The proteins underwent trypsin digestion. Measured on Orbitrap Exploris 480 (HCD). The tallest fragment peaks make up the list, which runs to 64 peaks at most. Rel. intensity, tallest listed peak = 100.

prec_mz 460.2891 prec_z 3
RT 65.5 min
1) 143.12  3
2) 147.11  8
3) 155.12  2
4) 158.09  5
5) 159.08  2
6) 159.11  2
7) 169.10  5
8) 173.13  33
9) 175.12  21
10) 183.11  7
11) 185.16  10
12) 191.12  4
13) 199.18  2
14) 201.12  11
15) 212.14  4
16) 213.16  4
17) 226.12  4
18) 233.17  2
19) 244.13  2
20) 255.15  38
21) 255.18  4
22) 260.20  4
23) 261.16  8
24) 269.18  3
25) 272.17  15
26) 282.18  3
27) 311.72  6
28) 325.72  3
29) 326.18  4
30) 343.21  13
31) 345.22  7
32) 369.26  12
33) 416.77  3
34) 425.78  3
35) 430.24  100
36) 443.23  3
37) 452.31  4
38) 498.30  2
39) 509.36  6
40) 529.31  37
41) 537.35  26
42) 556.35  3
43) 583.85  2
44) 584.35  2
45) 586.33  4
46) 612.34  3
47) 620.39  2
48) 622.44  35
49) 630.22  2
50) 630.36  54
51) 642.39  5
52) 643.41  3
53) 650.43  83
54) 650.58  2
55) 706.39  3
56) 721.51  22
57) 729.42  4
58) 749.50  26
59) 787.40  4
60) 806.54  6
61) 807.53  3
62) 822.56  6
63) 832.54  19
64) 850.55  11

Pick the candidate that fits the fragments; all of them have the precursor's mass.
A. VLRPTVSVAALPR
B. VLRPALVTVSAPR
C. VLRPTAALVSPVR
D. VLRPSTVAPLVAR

Option: B; peptide: VLRPALVTVSAPR.

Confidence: confident, 99%
What each peak is: 158.09 y1-NH3; 159.08 int(SA); 169.10 int(PA); 173.13 int(VT-CO); 175.12 y1; 183.11 int(VT-H2O); 185.16 a2; 201.12 int(VT); 213.16 b2; 255.15 y2-NH3; 269.18 b5^2; 272.17 y2; 282.18 int(PAL); 325.72 b6^2; 326.18 y3-NH3; 343.21 y3; 369.26 b3; 416.77 b8-H2O^2; 425.78 b8^2; 430.24 y4; 509.36 a5; 529.31 y5; 537.35 b5; 583.85 y11^2; 612.34 y6-H2O; 622.44 a6; 630.36 y6; 650.43 b6; 721.51 a7; 729.42 y7; 749.50 b7; 822.56 a8; 832.54 b8-H2O; 850.55 b8